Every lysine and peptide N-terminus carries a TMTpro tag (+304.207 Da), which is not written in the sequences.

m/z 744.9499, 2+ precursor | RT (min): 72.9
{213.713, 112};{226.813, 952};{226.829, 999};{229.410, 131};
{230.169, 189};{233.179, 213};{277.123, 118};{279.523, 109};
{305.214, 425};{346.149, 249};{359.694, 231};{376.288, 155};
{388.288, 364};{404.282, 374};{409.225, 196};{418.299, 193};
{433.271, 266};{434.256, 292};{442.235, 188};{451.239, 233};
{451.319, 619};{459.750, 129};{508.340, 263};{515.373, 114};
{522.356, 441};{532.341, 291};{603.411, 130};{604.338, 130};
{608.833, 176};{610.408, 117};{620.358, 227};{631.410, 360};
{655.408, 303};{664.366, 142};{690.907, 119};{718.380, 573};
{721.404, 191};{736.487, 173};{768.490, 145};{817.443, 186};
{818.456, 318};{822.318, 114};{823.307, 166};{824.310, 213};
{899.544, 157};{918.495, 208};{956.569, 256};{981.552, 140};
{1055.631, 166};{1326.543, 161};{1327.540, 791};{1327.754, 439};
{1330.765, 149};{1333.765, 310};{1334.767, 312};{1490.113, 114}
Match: EVSTLFGK - 0.99
Modifications: only the fixed ones
Calculated monoisotopic mass: 1487.8845 Da
Error: +0.5 ppm
Cleavages seen: 7 of 7
Protein match: Phenylalanine--tRNA ligase beta subunit (pheT, Q6MMJ1)
Residues: 181-188
Species: Bdellovibrio bacteriovorus
Order not fixed by the main ion series: none
Ion assignments: cleaved tag (305.214); b1 (434.256); y1 (451.319); y2 (508.340); b3 (620.358); y3 (655.408); b4 (721.404); y4 (768.490); y6 (956.569); b6 (981.552); y7 (1055.631)

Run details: Organism(s): Bdellovibrio bacteriovorus HD100. Experimental condition: strain: HD100 and K-12 MG1655; material: cell pellet; genotype: wild type; medium: Ca/HEPES buffer. Protein cleavage by trypsin. The measurements were made on Orbitrap Fusion Lumos.